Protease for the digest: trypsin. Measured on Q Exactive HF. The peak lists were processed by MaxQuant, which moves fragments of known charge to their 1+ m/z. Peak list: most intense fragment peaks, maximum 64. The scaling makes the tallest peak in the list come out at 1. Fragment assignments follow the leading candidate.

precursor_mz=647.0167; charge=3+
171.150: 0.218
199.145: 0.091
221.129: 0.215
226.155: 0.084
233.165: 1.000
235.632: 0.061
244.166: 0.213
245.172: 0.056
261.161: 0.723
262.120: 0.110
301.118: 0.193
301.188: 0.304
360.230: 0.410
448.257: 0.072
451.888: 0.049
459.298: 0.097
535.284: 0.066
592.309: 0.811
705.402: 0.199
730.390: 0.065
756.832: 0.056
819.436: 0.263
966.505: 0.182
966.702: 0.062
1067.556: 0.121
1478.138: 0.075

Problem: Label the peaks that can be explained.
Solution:
171.150: VV-CO internal
199.145: VV internal
226.155: y2-H2O
233.165: a2
244.166: y2
261.161: b2
262.120: FN internal
301.188: y3
360.230: b3
448.257: y4
459.298: b4
535.284: y5
592.309: y6
705.402: y7
819.436: y8
966.505: y9
1067.556: y10

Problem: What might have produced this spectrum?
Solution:
1. FIVVANDITFNIGSFGPK	0.99

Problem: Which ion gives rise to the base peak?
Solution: That peak, m/z 233.165, is a2: the first 2 residues (FI), charge 1+, minus CO.

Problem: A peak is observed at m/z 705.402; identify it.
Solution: The signal at m/z 705.402 corresponds to y7, namely the last 7 residues (IGSFGPK), charge 1+.

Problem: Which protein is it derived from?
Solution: Biotin carboxylase (SMACR_09567, A0A8S8ZG96), residues 1610 to 1627.